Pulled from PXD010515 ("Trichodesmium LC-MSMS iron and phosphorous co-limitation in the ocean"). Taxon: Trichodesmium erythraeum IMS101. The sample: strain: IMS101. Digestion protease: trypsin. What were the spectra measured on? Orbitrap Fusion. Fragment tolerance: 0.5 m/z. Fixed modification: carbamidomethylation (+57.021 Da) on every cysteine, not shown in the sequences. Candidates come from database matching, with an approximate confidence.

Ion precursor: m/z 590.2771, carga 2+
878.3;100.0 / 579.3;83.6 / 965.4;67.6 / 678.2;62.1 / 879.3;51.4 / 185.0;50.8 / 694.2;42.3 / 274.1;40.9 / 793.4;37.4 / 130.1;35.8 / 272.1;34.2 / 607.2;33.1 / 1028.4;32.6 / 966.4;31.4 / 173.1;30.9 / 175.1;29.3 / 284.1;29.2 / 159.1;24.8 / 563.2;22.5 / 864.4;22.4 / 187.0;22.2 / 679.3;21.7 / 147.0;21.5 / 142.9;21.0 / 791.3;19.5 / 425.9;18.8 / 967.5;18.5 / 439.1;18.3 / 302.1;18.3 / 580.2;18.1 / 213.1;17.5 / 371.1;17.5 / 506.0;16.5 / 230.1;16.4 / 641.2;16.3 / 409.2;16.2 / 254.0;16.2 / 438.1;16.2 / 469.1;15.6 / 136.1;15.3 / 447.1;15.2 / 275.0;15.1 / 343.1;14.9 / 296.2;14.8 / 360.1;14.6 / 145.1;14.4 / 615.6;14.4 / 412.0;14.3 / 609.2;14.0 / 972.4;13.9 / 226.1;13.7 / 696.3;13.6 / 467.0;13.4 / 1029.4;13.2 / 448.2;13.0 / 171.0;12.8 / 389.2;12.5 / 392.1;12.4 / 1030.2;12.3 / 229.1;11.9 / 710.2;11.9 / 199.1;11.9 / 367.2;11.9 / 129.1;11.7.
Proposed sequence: DWSIATEMAR
Reliability: 99%
Chemical formula: C50H78N14O17S
Theoretical neutral mass: 1178.5390 Da
Mass error: +0.5 ppm
Matched intensity: 31%
Bonds covered: 6 of 9
Protein: MotA/TolQ/ExbB proton channel (Tery_4448, Q10WD9)
Residues the ladder does not order: D1-W2, E7-A9
Interpreted peaks: 175.1 y1 +R, 506.0 y4 +EMA, 607.2 y5 +T, 678.2 y6 +A, 791.3 y7 +I, 878.3 y8 +S, 302.1 b2 +DW, 389.2 b3 +S, 284.1 b2-18, 371.1 b3-18, 274.1 a2, 159.1 immonium W, 679.3 y6 isotope, 879.3 y8 isotope